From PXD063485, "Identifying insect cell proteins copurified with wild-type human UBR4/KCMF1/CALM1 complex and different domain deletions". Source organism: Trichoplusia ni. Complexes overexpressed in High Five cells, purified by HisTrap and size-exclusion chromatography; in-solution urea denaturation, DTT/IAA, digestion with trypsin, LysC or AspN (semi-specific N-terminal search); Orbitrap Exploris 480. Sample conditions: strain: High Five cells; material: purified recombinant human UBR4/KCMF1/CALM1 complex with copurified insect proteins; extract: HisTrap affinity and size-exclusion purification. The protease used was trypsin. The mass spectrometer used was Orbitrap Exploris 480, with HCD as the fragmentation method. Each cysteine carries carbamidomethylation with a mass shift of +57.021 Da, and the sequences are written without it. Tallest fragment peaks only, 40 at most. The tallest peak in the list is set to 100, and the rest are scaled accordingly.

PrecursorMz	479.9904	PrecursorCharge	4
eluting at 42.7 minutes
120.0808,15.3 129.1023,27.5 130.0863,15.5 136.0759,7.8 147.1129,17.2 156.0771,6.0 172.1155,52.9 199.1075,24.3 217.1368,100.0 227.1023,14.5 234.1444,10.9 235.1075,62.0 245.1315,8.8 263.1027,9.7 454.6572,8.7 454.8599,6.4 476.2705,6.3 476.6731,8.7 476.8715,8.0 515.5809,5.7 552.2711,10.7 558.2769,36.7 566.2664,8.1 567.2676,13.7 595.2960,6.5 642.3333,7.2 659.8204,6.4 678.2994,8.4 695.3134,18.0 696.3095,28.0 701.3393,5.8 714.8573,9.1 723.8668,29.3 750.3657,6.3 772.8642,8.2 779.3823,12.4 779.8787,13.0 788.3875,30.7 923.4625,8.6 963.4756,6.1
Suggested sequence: MIPEYYRTIHQNSHK - very likely
Mass error: -2.0 ppm
Explained intensity: 53%
Bond coverage: 6 of 14
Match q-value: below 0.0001
Protein's organism: Trichoplusia ni
Observed mass: 1915.932 Da
Stretches of unproven order: M1-I2, Y6-I9, H10-H14
Fragment matches: 129.1023 [y1-18]; 130.0863 [y1-17]; 136.0759 [immonium Y]; 147.1129 [y1]; 199.1075 [internal PE-28]; 217.1368 [a2]; 227.1023 [internal PE]; 245.1315 [b2]; 558.2769 [y13^3+]; 595.2960 [y5-18]; 642.3333 [y10^2+]; 714.8573 [y11-18^2+]; 723.8668 [y11^2+]; 750.3657 [y6]; 779.3823 [y12-18^2+]; 779.8787 [y12-17^2+]; 788.3875 [y12^2+]